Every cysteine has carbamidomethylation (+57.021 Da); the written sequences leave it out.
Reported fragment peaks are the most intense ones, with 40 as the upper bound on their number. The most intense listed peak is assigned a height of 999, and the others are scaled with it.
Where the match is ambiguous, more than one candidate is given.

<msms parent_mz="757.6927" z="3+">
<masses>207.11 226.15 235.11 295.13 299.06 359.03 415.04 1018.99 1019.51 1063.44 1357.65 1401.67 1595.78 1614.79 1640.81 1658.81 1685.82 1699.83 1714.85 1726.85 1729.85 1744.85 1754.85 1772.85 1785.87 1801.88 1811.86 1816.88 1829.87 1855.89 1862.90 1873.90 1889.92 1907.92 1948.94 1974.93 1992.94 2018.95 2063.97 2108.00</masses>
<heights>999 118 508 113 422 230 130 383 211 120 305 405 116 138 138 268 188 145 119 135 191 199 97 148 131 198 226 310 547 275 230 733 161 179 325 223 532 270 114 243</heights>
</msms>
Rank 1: unknown

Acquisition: The analysed material came from Homo sapiens. Conditions of this sample: strain: HEK 293T cells (expression host); material: purified recombinant Sgk3 protein; extract: GluC digest. Protease used: Glu-C. The mass spectrometer used for acquisition was Q Exactive. These are deconvoluted peaks, so an ion of higher charge, the precursor included, can appear at its 1+ m/z.